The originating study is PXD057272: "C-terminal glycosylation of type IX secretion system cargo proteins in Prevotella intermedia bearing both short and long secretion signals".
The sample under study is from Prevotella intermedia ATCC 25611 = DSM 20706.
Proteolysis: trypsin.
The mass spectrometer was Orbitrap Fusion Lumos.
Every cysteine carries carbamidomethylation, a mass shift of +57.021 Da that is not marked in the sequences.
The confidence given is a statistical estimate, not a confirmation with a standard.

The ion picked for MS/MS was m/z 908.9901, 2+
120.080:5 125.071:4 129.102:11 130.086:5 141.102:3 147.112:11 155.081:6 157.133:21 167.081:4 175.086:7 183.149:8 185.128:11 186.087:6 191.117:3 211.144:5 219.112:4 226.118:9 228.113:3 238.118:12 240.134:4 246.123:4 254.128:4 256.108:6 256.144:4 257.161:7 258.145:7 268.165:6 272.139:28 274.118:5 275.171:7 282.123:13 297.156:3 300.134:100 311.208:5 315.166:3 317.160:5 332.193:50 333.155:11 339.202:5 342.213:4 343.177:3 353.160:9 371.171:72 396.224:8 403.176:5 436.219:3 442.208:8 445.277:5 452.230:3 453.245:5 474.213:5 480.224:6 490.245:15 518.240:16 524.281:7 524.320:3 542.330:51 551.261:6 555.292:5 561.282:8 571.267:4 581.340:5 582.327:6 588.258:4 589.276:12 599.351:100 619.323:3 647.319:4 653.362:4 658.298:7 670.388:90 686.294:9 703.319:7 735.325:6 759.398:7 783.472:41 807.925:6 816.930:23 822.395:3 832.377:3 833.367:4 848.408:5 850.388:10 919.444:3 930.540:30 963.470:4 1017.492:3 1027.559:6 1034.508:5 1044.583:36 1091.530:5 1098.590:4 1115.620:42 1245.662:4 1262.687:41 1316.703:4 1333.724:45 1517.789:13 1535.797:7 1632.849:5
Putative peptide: ALPW[Oxidation]AFANFIAGPIGQK (fairly confident, 90%)
Formula: C88H129N21O21
Theoretical neutral mass: 1815.9672 Da
Error: -0.8 ppm
Intensity explained: 79%
Fragment matches: 599.351 y6; 300.134 internal PW[Oxidation]; 670.388 y7; 371.171 internal PW[Oxidation]A; 542.330 y5; 332.193 y3; 1333.724 y13; 1115.620 y11; 1262.687 y12; 783.472 y8; 1044.583 y10; 930.540 y9; 272.139 internal PW[Oxidation]-CO; 816.930 y15^2; 157.133 a2; 518.240 internal PW[Oxidation]AF; 589.276 internal PW[Oxidation]AFA; 147.112 y1; 333.155 internal FAN; 185.128 b2; 129.102 y1-H2O; 226.118 internal AGP; 183.149 internal LP-CO; 396.224 internal PIGQ; 258.145 y2-NH3; 1535.797 y14; 275.171 y2; 257.161 y2-H2O; 703.319 internal PW[Oxidation]AFAN; 480.224 internal FANF; 582.327 y6-NH3; 268.165 internal GPI; 155.081 internal GP; 1027.559 y10-NH3; 186.087 internal AN; 211.144 internal LP; 339.202 internal IAGP; 130.086 y1-NH3; 555.292 b5; 1632.849 y15; 1034.508 b9; 120.080 F immonium; 445.277 y4; 274.118 internal W[Oxidation]A; 653.362 y7-NH3; 1245.662 y12-NH3; 246.123 internal W[Oxidation]A-CO; 219.112 internal AF; 1316.703 y13-NH3; 1098.590 y11-NH3; 315.166 y3-NH3; 191.117 internal AF-CO